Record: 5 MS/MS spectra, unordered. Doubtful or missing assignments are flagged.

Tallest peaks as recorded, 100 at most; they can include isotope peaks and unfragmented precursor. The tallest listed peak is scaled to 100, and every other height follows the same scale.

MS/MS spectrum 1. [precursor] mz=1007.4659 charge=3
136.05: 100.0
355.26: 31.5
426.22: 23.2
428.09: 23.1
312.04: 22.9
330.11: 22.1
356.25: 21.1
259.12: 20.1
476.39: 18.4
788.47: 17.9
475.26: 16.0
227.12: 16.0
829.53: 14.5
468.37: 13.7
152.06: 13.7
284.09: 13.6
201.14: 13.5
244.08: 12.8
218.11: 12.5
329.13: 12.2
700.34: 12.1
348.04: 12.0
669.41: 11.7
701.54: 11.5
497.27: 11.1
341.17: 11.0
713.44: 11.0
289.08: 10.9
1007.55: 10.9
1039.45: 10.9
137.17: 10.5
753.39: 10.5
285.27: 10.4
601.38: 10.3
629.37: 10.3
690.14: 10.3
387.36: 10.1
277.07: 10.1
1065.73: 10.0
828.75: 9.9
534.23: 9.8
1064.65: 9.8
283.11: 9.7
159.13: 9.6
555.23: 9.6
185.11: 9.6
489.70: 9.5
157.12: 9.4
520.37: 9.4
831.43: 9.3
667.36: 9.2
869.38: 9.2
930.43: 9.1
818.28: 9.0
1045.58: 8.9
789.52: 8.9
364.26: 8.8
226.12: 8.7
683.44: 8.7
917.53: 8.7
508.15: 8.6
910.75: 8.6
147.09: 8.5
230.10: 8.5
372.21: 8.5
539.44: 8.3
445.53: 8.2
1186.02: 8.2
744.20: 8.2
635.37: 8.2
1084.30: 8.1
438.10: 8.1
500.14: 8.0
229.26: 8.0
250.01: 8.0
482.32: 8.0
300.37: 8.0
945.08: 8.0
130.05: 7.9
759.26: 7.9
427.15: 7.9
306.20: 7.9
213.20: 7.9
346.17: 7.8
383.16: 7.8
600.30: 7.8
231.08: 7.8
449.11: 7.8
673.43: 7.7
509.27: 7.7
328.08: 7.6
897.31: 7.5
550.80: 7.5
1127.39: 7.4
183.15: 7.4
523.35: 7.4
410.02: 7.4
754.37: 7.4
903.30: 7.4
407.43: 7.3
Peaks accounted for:
147.09	y1 +K
218.11	y2 +A
289.08	y3 +A
475.26	y4 +W
788.47	y7 +SLI
917.53	y8 +E
1064.65	y9 +F
1045.58	y18^2
157.12	b2 +VG
372.21	b5 +AGS
601.38	b7 +QT
700.34	b8 +V
930.43	b10 +ET
130.05	y1-NH3
201.14	y2-NH3
683.44	y6-H2O or b8-NH3
159.13	immonium W
789.52	y7 M+1
Potential peptides:
#1 VGAGSQTVETGS(ph)ETEEEAIFESLIWAAK picked at isotope +1: 0.55
#2 VGAGSQTVETGSET(ph)EEEAIFESLIWAAK picked at isotope +1: 0.35
#3 VGAGSQTVET(ph)GSETEEEAIFESLIWAAK picked at isotope +1: 0.10

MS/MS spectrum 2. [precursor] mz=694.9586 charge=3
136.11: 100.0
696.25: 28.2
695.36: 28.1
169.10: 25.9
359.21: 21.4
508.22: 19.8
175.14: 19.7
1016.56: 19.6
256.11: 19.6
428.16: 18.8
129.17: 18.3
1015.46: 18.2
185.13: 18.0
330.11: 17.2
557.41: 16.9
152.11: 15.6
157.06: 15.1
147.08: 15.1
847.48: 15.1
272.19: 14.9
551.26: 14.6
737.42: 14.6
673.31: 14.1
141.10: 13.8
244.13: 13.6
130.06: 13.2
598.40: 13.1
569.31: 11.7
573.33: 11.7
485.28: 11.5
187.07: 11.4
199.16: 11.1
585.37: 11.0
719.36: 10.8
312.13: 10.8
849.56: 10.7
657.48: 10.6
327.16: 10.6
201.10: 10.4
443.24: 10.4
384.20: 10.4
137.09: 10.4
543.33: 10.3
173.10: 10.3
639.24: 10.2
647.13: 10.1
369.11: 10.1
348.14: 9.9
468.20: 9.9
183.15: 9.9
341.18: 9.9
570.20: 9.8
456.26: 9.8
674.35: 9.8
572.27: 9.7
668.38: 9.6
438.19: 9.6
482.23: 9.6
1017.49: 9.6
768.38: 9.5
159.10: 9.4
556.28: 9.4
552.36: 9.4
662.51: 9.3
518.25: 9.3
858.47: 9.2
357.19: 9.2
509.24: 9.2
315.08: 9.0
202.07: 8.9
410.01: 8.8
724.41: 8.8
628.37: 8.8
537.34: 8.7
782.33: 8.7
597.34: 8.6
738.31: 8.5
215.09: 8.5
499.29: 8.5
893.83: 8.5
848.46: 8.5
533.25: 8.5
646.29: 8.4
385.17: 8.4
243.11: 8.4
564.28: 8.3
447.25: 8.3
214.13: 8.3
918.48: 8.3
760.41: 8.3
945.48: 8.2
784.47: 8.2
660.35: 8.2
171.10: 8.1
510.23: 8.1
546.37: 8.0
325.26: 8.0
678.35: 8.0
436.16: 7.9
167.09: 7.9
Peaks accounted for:
175.14	y1 +R
359.21	y3 +PS
858.47	y8
945.48	y9 +S
1016.56	y10 +A
557.41	y11^2 +P
784.47	b7
436.16	b8^2 +S
428.16	y4-H3PO4
673.31	y7-H3PO4
760.41	y8-H3PO4
847.48	y9-H3PO4
171.10	b2-H3PO4
572.27	b5 or y6-H3PO4
662.51	prec-H3PO4^3
848.46	y9-H3PO4 M+1
1017.49	y10 M+1
Potential peptides:
#1 TS(ph)SESIVSVPASSTSGS(ph)PSR: 0.35
#2 TSSESIVS(ph)VPASSTSGS(ph)PSR: 0.15
#3 TSS(ph)ESIVSVPASSTSGS(ph)PSR: 0.15
#4 TSSES(ph)IVSVPASSTSGS(ph)PSR: 0.10

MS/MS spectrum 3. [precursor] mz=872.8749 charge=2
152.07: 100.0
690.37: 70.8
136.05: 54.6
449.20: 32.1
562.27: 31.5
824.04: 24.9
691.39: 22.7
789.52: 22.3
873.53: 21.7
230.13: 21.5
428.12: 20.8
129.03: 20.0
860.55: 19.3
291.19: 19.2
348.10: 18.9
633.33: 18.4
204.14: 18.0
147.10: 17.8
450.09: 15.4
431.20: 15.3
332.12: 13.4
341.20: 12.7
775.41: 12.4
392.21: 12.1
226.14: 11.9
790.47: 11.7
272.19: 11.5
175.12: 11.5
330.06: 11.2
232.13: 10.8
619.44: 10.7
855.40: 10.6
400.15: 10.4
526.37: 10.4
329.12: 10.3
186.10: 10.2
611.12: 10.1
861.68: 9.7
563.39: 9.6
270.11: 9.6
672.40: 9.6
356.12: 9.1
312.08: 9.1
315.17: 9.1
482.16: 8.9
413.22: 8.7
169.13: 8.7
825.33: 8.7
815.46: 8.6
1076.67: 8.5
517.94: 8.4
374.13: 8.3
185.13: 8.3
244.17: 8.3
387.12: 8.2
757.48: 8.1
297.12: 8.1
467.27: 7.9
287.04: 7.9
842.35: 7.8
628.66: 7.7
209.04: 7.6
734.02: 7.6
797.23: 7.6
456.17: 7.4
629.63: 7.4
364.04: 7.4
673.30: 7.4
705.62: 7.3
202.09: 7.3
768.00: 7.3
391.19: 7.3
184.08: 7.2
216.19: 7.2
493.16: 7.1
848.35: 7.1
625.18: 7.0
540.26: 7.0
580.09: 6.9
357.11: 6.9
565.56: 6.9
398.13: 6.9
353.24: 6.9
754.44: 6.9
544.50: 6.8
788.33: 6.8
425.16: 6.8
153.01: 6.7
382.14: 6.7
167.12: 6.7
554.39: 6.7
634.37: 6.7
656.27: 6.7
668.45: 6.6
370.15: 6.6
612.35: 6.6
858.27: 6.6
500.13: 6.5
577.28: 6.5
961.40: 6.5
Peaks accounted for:
147.10	y1 +K
204.14	y2 +G
291.19	y3 +S
392.21	y4 +T
449.20	y5 +G
562.27	y6 +L
633.33	y7 +A
690.37	y8 +G
789.52	y9 +V
860.55	y10 +A
1076.67	y12 +DT
230.13	b2 +ND
287.04	b3 +G
374.13	b4 +S
129.03	y1-H2O
186.10	y2-H2O
672.40	y8-H2O
270.11	b3-NH3
356.12	b4-H2O
858.27	b9-H3PO4
202.09	a2
431.20	y5-H2O or y10^2
824.04	prec-H3PO4^2
563.39	y6 M+1
634.37	y7 M+1
691.39	y8 M+1
790.47	y9 M+1
861.68	y10 M+1
Potential peptides:
#1 NDGSQS(ph)DTAVGALGTSGK: 0.85
#2 NDGS(ph)QSDTAVGALGTSGK: 0.10

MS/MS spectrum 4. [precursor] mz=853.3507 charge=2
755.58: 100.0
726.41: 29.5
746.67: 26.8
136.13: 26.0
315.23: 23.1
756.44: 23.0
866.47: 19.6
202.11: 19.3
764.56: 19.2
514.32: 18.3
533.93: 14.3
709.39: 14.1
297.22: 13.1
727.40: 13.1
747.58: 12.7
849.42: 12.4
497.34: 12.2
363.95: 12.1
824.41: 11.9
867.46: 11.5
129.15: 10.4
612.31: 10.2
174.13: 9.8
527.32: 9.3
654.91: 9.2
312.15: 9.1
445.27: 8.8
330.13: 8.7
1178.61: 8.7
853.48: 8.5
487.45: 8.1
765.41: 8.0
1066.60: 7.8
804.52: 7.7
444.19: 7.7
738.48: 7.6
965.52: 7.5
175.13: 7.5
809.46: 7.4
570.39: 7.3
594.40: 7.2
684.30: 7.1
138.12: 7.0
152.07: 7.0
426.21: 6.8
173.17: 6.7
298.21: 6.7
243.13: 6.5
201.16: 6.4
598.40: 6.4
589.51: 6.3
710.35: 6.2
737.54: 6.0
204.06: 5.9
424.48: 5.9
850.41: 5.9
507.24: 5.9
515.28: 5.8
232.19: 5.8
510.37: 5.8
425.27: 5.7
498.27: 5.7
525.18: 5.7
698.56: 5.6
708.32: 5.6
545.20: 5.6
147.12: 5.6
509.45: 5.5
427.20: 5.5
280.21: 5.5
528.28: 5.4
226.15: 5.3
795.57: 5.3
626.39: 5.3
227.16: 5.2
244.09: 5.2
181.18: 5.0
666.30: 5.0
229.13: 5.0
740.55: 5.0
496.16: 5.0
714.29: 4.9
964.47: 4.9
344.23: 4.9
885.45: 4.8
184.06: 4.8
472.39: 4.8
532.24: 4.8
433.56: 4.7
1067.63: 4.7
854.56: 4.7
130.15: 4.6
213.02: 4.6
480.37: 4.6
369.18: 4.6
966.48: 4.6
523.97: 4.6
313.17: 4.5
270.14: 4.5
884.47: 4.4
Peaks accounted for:
175.13	y1 +R
232.19	y2 +G
445.27	y4 +GR
612.31	y5 +S(ph)
824.41	y7 +PD
202.11	b2 +NS
315.23	b3 +L
444.19	b4 +E
514.32	y5-H3PO4
594.40	y5-H2O
709.39	y6-H2O
726.41	y7-H3PO4
363.95	y7-H3PO4^2
964.47	y9-H3PO4
184.06	b2-H2O
297.22	b3-H2O
426.21	b4-H2O
527.32	b5-H2O
626.39	b6-H2O
684.30	b7-NH3
174.13	a2
515.28	y5-H3PO4 M+1
Potential peptides:
#1 NSLETVGT(ph)PDS(ph)GRGR: 0.95

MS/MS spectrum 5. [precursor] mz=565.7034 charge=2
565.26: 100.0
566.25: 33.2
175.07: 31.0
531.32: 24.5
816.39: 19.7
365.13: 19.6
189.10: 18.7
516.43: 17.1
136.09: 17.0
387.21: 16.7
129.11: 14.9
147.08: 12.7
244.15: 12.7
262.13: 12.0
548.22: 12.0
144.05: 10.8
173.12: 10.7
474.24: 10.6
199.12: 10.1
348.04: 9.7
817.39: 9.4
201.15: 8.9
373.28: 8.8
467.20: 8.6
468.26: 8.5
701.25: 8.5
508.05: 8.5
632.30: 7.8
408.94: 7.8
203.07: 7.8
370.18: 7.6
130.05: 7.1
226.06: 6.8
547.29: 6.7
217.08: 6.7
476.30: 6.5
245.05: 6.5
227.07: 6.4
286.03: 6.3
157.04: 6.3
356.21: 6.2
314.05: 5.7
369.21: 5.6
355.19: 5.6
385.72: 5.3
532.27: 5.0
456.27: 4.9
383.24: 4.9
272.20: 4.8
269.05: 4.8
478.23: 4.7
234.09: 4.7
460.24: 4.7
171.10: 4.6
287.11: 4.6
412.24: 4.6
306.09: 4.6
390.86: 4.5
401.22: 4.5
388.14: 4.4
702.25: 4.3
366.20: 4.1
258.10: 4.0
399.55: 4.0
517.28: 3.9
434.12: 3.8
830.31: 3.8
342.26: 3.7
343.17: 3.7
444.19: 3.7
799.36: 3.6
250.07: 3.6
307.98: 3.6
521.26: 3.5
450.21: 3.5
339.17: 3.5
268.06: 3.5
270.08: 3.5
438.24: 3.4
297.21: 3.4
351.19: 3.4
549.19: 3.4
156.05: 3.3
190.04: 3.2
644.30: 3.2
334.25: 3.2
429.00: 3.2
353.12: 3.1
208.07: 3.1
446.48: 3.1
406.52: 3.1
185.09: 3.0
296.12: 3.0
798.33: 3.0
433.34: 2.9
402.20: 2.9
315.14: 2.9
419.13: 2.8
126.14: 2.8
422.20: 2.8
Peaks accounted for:
175.07	y1 +R
387.21	y3 +PD
474.24	y4 +S
531.32	y5 +G
632.30	y6 +T
799.36	y7 +S(ph)
217.08	b2 +DT
701.25	y7-H3PO4
816.39	y8-H3PO4
199.12	b2-H2O
314.05	b3-H2O
401.22	b4-H3PO4
189.10	a2
516.43	prec-H3PO4^2
388.14	y3 M+1
532.27	y5 M+1
702.25	y7-H3PO4 M+1
817.39	y8-H3PO4 M+1
Potential peptides:
#1 DTDS(ph)TGSPDR: 0.75
#2 DTDST(ph)GSPDR: 0.25

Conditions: The sample was taken from Mus musculus. Spectrometer: Orbitrap Fusion Lumos. Low-resolution MS/MS; allow 0.5 m/z on fragment masses.